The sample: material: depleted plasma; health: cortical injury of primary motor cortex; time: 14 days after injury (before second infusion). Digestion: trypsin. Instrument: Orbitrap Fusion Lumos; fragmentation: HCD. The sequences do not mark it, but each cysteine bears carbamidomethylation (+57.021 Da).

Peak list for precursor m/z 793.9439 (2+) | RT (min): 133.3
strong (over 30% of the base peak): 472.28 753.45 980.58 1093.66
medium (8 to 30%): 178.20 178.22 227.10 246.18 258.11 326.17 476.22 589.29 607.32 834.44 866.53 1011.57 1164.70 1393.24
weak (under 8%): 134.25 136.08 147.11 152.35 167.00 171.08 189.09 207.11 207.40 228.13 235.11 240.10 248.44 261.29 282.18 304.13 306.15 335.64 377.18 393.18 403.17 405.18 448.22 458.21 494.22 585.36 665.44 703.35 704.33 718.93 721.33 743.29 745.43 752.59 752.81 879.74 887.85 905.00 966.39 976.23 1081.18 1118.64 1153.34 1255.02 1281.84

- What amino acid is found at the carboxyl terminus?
  Lysine, symbol K.

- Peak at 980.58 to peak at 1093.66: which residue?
  A difference of 113.08 is observed; it matches leucine or isoleucine (L/I), residue mass 113.08.

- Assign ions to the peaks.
  y1 +K 147.11; y2 +V 246.18; y4 +PE 472.28; y5 +L 585.36; y7 +PA 753.45; y8 +L 866.53; y9 +N 980.58; y10 +L 1093.66; y11 +A 1164.70; b2 +TS 189.09; b5 +SFA 494.22; b8 +LNL 834.44; b2-H2O 171.08; b3-H2O 258.11; b4-H2O 405.18; b5-H2O 476.22; b6-H2O 589.29; b7-H2O 703.35; b7-NH3 704.33; int. SF-CO 207.11; int. PE 227.10; int. LN 228.13; int. SF 235.11; int. LPA 282.18; int. SFA 306.15; int. PEV 326.17; int. SSFA 393.18

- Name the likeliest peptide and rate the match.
  TSSFALNLPALPEVK (prob. 99%)